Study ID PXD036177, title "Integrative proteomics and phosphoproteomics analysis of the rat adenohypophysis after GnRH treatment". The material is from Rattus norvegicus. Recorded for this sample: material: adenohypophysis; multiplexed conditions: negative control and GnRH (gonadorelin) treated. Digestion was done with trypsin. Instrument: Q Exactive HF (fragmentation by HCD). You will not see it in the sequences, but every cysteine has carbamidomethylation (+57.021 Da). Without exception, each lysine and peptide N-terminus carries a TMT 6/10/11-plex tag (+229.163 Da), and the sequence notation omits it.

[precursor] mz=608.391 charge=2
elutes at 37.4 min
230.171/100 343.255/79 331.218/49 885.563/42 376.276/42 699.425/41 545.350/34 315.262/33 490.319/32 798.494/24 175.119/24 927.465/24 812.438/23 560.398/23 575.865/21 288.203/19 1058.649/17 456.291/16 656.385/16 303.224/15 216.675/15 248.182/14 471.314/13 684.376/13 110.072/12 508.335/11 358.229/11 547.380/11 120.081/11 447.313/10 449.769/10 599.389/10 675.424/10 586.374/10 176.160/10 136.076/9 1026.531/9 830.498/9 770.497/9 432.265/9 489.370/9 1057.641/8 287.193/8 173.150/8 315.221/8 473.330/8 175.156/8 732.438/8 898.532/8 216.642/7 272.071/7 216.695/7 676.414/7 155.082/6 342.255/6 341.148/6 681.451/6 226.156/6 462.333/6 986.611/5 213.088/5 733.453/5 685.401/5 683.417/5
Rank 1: TPLDLAK
Assignment confidence: 60%
Runners-up: TPLDIAK (35%)
Measured neutral mass: 1214.767 Da
Peak assignments, taking the likeliest candidate: {"230.171": "whole tag", "303.224": "a1", "331.218": "b1", "376.276": "y1", "447.313": "y2", "560.398": "y3", "599.389": "precursor-H2O^2", "656.385": "b4", "675.424": "y4", "770.497": "y5-H2O", "885.563": "y6"}